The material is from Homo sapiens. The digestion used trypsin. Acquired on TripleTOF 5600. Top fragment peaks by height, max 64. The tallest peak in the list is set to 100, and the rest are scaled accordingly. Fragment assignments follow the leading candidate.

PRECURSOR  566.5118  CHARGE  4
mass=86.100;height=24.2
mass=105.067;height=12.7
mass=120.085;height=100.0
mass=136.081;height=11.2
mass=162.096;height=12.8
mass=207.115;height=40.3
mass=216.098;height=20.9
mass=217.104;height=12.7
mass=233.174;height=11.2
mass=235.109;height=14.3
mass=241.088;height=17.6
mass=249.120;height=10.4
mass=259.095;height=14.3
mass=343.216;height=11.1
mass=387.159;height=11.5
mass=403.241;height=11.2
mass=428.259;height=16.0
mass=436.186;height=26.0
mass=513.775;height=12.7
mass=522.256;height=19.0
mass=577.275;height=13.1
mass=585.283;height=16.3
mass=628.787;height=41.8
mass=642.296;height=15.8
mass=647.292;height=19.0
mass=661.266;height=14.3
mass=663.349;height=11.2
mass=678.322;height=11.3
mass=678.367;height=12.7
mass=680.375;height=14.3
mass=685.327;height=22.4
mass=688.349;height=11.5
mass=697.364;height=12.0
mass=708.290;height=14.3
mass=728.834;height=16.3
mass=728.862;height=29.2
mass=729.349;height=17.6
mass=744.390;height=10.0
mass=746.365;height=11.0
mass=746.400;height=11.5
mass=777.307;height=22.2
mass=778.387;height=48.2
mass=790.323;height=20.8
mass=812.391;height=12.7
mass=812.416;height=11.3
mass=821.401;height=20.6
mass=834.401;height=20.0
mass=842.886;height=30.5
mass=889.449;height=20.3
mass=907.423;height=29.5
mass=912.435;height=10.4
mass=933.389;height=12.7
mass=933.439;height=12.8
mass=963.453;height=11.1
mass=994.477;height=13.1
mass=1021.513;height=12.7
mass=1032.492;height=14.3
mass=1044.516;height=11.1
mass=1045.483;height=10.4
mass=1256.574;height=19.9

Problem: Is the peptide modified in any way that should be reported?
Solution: Yes - carbamidomethylation on C17.

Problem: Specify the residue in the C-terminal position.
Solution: Lysine, K.

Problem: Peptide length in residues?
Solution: Peptide length = 19 residues.

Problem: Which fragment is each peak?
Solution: {"436.186": "y3 +C[+57.0215]EK", "777.307": "y6 +PED", "1032.492": "y8 +VR", "585.283": "y9 2+ +H", "1256.574": "y10 +S", "628.787": "y10 2+", "685.327": "y11 2+ +L", "728.834": "y12 2+ +S", "778.387": "y13 2+ +V", "842.886": "y14 2+ +E", "907.423": "y15 2+ +E", "235.109": "b2 +FS", "708.290": "b6", "834.401": "y14-NH3 2+", "790.323": "b7-NH3", "207.115": "a2"}

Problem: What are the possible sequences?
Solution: FSSQEEVSLSHVRPEDC[+57.0215]EK
Probability: 0.99
Lower-ranked matches: nothing close

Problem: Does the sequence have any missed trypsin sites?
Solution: The peptide contains none.

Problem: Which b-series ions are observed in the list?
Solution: b2 and b6.

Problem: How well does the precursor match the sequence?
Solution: Expected m/z 566.5128; deviation -1.8 ppm.

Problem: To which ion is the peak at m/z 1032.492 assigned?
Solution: The peak at m/z 1032.492 is assigned to y8, which represents the last 8 residues (VRPEDCEK), charge 1+.